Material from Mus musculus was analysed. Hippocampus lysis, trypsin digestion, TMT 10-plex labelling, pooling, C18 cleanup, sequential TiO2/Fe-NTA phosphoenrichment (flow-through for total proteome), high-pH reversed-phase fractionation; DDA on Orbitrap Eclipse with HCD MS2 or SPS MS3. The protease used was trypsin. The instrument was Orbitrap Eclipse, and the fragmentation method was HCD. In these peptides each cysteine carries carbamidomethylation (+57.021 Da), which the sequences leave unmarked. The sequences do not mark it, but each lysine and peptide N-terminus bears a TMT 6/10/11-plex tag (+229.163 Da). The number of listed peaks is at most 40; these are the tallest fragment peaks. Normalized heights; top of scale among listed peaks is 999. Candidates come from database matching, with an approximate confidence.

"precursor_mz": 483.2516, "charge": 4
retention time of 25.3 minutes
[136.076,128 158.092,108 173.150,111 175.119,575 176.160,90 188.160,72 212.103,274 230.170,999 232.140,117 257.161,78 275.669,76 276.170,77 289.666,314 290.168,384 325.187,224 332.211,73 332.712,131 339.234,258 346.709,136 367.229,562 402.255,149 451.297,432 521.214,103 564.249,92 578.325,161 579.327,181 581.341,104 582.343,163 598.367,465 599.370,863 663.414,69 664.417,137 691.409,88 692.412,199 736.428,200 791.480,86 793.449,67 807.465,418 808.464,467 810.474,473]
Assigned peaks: Y immonium = 136.076 | y1-NH3 = 158.092 | y1 = 175.119 | intact tag = 230.170 | y2 = 232.140 | b3++ = 402.255 | y4 = 521.214 | y9++ = 564.249
Candidates: {"KTDEGTYRCEGR": "90%"}
PTMs: only the fixed ones | Formula: C74[13C]8H134N22[15N]2O27S | Monoisotopic mass: 1928.9780 Da | Error: -0.4 ppm | Bond coverage: 4 of 11 | Protein match: Neural cell adhesion molecule 1 (Ncam1, P13595) | Position in protein: 181-192 | Organism: Mus musculus | Observed mass: 1928.977 Da